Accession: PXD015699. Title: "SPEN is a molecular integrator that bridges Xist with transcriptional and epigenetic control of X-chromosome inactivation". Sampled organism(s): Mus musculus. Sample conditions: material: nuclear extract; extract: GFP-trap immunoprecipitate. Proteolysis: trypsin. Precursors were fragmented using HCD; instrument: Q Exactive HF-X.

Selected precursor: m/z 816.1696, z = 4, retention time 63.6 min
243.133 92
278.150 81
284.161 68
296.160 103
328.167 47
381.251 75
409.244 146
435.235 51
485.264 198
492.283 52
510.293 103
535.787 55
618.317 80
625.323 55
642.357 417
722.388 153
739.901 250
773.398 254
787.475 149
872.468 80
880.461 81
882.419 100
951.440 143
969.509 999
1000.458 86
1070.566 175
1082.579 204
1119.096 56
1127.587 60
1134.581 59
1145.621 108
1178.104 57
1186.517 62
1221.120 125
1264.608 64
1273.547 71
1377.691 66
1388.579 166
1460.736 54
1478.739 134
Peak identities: b3-H2O at 278.150; b3 at 296.160; a4 at 381.251; b4 at 409.244; b6 at 625.323; y20^2+ at 1082.579; y23^2+ at 1221.120
First choice: [-17.0265]-QAILESPVSSCPPELANHPDAQHKPGTILTK
Match probability: 60%
Competing matches: n/a
Precursor neutral mass: 3260.649 Da
Probably mixed in: KESSYSSLSPPTLTPVMPVNAGGK (3+, m/z 816.42): y7 at 642.357; y8 at 773.398; y9 at 872.468; b8 at 882.419; y11 at 1070.566; b12 at 1264.608; b13 at 1377.691; b14 at 1478.739